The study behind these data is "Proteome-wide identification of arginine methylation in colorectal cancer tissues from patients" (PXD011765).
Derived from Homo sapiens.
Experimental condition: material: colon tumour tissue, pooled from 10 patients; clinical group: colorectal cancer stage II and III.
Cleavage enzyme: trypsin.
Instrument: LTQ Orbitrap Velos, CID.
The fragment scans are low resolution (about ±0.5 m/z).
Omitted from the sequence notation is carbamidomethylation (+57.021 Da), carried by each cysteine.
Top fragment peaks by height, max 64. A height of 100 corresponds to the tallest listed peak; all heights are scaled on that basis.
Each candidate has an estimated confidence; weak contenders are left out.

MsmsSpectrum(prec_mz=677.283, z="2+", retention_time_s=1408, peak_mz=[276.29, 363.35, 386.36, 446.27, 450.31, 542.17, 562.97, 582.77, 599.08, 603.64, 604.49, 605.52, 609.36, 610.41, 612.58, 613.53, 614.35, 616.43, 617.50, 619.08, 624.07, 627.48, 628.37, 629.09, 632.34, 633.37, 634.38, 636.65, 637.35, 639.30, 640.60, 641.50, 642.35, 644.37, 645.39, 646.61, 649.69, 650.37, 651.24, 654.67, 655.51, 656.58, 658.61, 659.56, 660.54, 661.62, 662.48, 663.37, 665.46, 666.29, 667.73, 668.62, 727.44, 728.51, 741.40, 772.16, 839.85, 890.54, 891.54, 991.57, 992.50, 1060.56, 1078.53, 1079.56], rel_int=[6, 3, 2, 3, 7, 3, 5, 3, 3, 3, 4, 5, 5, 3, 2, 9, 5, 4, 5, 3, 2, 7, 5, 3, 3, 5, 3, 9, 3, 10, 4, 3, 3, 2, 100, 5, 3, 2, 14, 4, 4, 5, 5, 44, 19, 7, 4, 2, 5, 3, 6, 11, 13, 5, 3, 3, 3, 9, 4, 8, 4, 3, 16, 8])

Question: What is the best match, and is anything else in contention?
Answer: M(+15.99)QSTYNYNM(+15.99)R(+14.02)
Estimated probability: 99%

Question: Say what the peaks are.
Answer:
276.29 → b2
363.35 → b3
446.27 → b4-H2O
450.31 → y3
609.36 → b5-H2O
613.53 → y4
614.35 → y4 M+1
627.48 → b5
668.62 → p-H2O(2+)
727.44 → y5
728.51 → y5 M+1
741.40 → b6
890.54 → y6
891.54 → y6 M+1
991.57 → y7
992.50 → y7 M+1
1060.56 → y8-H2O
1078.53 → y8
1079.56 → y8 M+1

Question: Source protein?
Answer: Double-stranded RNA-binding protein Staufen homolog 1 (STAU1, O95793), residues 99 to 108.

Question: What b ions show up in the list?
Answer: b2, b3, b5 and b6.